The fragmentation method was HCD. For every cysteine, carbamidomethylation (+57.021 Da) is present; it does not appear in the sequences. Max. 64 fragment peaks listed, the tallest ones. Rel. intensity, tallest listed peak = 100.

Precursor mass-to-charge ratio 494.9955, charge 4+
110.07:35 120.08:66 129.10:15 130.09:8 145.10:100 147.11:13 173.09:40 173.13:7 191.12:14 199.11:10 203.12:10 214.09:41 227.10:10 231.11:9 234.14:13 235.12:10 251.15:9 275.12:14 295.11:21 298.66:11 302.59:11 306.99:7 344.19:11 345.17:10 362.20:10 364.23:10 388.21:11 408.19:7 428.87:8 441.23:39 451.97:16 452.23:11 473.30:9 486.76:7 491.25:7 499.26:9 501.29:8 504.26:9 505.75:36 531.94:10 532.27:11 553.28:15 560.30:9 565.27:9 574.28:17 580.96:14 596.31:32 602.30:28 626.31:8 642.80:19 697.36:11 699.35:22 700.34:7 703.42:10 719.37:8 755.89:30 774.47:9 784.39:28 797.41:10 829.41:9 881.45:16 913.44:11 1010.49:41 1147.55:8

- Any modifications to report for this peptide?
  Yes, namely oxidation on M4.

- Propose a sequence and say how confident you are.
  TAFM[+15.9949]IIHHPESTPHQSK - 99%

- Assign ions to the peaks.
  immonium H (110.07) | immonium F (120.08) | y1-H2O (129.10) | y1-NH3 (130.09) | a2 (145.10) | y1 (147.11) | b2 (173.09) | TP internal (199.11) | PE internal (227.10) | y2 (234.14) | HP internal (235.12) | IH internal (251.15) | HH internal (275.12) | FM[+15.9949] internal (295.11) | y5++ (298.66) | y3-H2O (344.19) | y3-NH3 (345.17) | y3 (362.20) | IIH internal (364.23) | IHH internal (388.21) | FM[+15.9949]I internal (408.19) | y11+++ (428.87) | y15++++ (451.97) | y15++++ isotope (452.23) | y4 (499.26) | IIHH internal (501.29) | y13+++ (504.26) | y9++ (505.75) | y14+++ (553.28) | y10-H2O++ (565.27) | y10++ (574.28) | y5 (596.31) | y15+++ (602.30) | y11++ (642.80) | y6 (697.36) | y12++ (699.35) | y13++ (755.89) | y7 (784.39) | y14-CH4SO++ (797.41) | y14++ (829.41) | y8 (913.44) | y9 (1010.49) | y10 (1147.55)